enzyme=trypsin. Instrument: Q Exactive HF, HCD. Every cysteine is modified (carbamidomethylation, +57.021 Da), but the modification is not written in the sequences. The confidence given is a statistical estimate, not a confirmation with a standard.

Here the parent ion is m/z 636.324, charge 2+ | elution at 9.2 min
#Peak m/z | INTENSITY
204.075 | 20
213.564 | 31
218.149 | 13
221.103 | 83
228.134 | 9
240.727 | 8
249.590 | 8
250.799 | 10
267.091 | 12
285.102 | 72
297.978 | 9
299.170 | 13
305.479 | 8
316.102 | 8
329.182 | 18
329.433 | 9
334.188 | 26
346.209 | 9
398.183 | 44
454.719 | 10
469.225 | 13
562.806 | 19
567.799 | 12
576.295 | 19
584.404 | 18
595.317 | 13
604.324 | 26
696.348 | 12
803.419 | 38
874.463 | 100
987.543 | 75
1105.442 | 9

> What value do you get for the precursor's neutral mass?
Neutral mass: 1270.633 Da; formula: (m/z − 1.00728) × 2.

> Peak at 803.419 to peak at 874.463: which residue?
The distance between the peaks is 71.044, which fits the residue mass of alanine (A), 71.037.

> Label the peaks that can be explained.
y8 at 874.463, b2-CH4SO at 221.103, y9 at 987.543, b2 at 285.102, b3 at 398.183, y7 at 803.419, b3-CH4SO at 334.188, parent-CH4SO^2 at 604.324, y10^2 at 562.806, y5 at 576.295, y3-NH3 at 329.182, y2 at 218.149, b4 at 469.225, internal AGK[Acetyl] at 299.170, b6 at 696.348, b2-H2O at 267.091, b8-H2O^2 at 454.719, y3 at 346.209, internal GK[Acetyl] at 228.134

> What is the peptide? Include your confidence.
M[Oxidation]HLAGK[Acetyl]TEQAK - very high

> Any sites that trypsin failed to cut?
Missed cleavages: none.

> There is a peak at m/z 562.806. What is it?
At m/z 562.806 the ion is y10^2, which denotes the last 10 residues (HLAGKTEQAK), charge 2+.

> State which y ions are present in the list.
y2, y3, y5, y7, y8, y9 and y10.

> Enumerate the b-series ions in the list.
b2, b3, b4 and b6.